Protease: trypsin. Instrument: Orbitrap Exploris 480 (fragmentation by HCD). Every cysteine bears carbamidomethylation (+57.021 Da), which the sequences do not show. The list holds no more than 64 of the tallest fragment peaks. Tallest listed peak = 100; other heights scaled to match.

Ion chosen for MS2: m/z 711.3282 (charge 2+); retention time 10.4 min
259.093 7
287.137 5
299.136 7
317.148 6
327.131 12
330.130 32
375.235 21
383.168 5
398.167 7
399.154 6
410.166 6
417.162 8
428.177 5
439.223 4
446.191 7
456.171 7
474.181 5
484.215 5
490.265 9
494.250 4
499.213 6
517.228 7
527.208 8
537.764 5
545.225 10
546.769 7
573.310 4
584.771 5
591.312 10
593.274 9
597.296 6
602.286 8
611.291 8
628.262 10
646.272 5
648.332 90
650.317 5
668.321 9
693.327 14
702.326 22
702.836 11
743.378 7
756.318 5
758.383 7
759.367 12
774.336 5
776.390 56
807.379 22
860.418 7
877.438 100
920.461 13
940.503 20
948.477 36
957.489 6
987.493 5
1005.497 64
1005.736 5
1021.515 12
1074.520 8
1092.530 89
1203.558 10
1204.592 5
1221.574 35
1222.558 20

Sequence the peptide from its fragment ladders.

The neutral mass of the precursor (m/z 711.3282, 2+) is 1420.642 Da.

y series read C-terminus first; origin at water plus a proton (19.018):
y? 375.235: +356.217 = a gap, left open
y? 490.265: +115.030 = D
y? 591.312: +101.047 = T
y? 648.332: +57.020 = G
y? 776.390: +128.058 = Q
y? 877.438: +101.048 = T
y? 948.477: +71.039 = A
y? 1005.497: +57.020 = G
y? 1092.530: +87.033 = S
y? 1221.574: +129.044 = E
From the last y ion to the whole peptide (MH+): 200.08 = a gap, perhaps A + E

Beginning at a proton (1.007), read the b ions from the N-terminus:
b? 330.130: +329.123 = a gap, left open
b? 417.162: +87.032 = S
b? 474.181: +57.019 = G
b? 545.225: +71.044 = A
b? 646.272: +101.047 = T
b? 774.336: +128.064 = Q

These singly charged ions give only part of the sequence: [200.08 Da]ESGATQGTD[356.217 Da].

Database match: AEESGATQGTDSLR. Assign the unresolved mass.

200.08 = AE (calculated 200.080)
356.217 = SLR (calculated 356.217)
Peptide mass: 1420.643 Da (calculated).

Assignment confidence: 99%
Interpreted peaks:
- y8, 877.438
- y6, 648.332
- y11, 1092.530
- y10, 1005.497
- y7, 776.390
- y9, 948.477
- y12, 1221.574
- b3, 330.130
- p-H2O++, 702.326
- y3, 375.235
- y7-NH3, 759.367
- y5, 591.312
- y12-H2O, 1203.558
- b6, 545.225
- b7-H2O, 628.262
- y4, 490.265
- y12++, 611.291
- b4, 417.162
- y12-H2O++, 602.286
- b6-H2O, 527.208
- y11-H2O, 1074.520
- EE internal, 259.093
- y11++, 546.769
- a6, 517.228
- y8-NH3, 860.418
- b5-H2O, 456.171
- y7-H2O, 758.383
- a5, 446.191
- SGAT internal, 317.148
- b4-H2O, 399.154
- b7, 646.272
- y11-H2O++, 537.764
- y10-H2O, 987.493
- TQG internal, 287.137
- b8-H2O, 756.318
- b8, 774.336
- b5, 474.181
- y10-H2O++, 494.250
- y8++, 439.223